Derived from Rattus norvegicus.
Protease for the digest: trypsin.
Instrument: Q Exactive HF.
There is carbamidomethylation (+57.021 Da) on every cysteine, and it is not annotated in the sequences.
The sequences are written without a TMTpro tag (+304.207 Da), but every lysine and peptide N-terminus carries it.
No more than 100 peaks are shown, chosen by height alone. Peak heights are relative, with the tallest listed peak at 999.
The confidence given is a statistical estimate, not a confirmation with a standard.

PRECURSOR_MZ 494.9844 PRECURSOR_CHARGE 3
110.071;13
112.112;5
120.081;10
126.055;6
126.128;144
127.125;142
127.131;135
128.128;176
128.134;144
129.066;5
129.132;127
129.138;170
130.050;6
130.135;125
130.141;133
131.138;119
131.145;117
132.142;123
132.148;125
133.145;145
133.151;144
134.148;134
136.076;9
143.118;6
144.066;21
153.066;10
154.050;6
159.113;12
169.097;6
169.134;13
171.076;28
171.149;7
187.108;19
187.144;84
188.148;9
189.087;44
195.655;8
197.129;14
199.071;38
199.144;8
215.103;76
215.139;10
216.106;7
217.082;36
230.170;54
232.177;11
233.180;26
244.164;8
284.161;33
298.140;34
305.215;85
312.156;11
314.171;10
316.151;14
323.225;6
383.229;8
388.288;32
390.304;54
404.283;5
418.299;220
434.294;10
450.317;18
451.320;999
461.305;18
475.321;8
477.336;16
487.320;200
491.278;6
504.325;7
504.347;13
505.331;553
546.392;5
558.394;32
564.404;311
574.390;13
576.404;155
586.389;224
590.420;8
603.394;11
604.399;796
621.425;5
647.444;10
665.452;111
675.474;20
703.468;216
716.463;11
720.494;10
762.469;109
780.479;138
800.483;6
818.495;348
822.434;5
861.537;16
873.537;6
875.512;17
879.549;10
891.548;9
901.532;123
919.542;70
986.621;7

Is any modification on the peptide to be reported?
No, nothing to report.

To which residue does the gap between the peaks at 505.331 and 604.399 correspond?
The step is 99.068; valine (V) has residue mass 99.068 and matches it.

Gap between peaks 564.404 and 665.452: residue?
That is a gap of 101.048, so it matches threonine (T) (residue mass 101.048).

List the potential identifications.
ISVVDTLK - 0.99

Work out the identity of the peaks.
126.128 tag reporter, 127.125 tag reporter, 127.131 tag reporter, 128.128 tag reporter, 128.134 tag reporter, 129.132 tag reporter, 129.138 tag reporter, 130.135 tag reporter, 130.141 tag reporter, 131.138 tag reporter, 131.145 tag reporter, 132.142 tag reporter, 132.148 tag reporter, 133.145 tag reporter, 133.151 tag reporter, 134.148 tag reporter, 159.113 int SV-CO, 169.097 int SV-H2O, 171.149 int VV-CO, 187.108 int SV, 187.144 int TL-CO, 188.148 int TL-CO isotope, 189.087 int DT-CO, 197.129 int TL-H2O, 199.071 int DT-H2O, 199.144 int VV, 215.103 int VD, 215.139 int TL, 216.106 int VD isotope, 217.082 int DT, 298.140 int VDT-H2O, 305.215 intact tag, 314.171 int VVD, 316.151 int VDT, 390.304 a1, 418.299 b1, 434.294 y1-NH3, 451.320 y1, 477.336 a2, 487.320 b2-H2O, 505.331 b2, 546.392 y2-H2O, 564.404 y2, 576.404 a3, 586.389 b3-H2O, 604.399 b3, 647.444 y3-H2O, 665.452 y3, 675.474 a4, 703.468 b4, 762.469 y4-H2O, 780.479 y4, 800.483 b5-H2O, 818.495 b5, 861.537 y5-H2O, 879.549 y5, 891.548 a6, 901.532 b6-H2O, 919.542 b6

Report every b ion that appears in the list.
b1, b2, b3, b4, b5 and b6.

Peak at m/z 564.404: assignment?
m/z 564.404 represents y2, namely the last 2 residues (LK), charge 1+.

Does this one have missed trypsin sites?
None present.